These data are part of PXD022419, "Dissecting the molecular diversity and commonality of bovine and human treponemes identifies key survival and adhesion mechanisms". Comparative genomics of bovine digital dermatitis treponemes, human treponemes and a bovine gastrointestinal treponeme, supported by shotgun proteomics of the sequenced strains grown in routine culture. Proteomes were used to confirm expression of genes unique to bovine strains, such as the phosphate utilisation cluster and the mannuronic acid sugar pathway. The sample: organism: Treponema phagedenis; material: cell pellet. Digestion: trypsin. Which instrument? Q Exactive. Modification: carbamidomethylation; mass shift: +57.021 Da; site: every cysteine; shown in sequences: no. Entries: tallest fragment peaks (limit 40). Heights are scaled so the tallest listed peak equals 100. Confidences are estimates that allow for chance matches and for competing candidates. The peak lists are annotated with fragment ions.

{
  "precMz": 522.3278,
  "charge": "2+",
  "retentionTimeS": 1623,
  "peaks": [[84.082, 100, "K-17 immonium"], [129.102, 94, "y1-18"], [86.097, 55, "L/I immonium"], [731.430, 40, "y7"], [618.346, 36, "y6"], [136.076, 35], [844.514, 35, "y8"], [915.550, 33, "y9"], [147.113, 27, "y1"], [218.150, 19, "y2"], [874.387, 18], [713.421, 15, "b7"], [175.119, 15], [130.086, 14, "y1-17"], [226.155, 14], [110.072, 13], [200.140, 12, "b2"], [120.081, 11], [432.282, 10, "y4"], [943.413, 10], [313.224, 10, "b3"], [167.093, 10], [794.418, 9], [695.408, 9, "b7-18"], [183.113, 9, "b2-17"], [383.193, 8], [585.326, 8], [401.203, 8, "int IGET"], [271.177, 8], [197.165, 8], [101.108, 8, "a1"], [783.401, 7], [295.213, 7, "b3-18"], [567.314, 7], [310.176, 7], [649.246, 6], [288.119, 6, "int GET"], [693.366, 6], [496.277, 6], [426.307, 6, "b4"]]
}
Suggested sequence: KAIIGETIAK
How sure: very high
Modifications: none | Monoisotopic mass: 1042.6386 Da | Explained intensity: 73% | Cleavages seen: 8 of 9 | From protein: Efflux ABC transporter, permease protein (FUT82_12185, A0A0B7GX42) | Protein positions: 147-156 | Measured neutral mass: 1042.641 Da | Order taken from the database: G5-E6